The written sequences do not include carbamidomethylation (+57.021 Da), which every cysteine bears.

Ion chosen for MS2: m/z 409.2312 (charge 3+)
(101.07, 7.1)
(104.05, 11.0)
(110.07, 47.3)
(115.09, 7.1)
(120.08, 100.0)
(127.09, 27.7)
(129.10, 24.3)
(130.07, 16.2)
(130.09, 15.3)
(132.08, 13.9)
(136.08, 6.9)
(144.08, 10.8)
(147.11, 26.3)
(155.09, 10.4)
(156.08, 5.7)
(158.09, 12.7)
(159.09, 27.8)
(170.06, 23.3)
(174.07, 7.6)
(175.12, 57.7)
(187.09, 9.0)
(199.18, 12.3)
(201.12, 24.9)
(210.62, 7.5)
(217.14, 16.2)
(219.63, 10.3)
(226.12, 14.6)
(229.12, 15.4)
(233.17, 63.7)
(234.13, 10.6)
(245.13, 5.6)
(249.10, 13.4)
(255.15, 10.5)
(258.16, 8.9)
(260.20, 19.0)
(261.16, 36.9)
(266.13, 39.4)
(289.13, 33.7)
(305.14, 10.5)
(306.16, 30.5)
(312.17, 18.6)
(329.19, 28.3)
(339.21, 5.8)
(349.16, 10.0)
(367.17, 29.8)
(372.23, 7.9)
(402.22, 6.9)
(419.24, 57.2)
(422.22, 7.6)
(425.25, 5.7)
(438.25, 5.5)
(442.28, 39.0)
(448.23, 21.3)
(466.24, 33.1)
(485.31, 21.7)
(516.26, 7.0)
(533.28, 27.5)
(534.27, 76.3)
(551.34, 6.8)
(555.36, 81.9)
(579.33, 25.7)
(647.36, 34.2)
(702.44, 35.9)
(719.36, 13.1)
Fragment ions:
ion	m/z
imm Q	101.07
imm M	104.05
imm H	110.07
y1-NH3	158.09
y1	175.12
b2-NH3	249.10
b2	266.13
y2-NH3	289.13
y2	306.16
b3-H2O	349.16
b3	367.17
y3-NH3	402.22
y3	419.24
a4	438.25
b4-H2O	448.23
b4	466.24
y4-H2O	516.26
y4	534.27
a5	551.34
b5	579.33
y5	647.36
What it could be:
1) HQTVLLDIMR 0.99
PTMs: none; Explained intensity: 39%; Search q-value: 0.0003; Organism: Candida albicans; Measured neutral mass: 1224.672 Da

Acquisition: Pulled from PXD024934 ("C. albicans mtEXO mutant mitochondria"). The sample analysed here came from Candida albicans. Digest: trypsin. Note that the data were acquired on LTQ Orbitrap Elite with HCD fragmentation.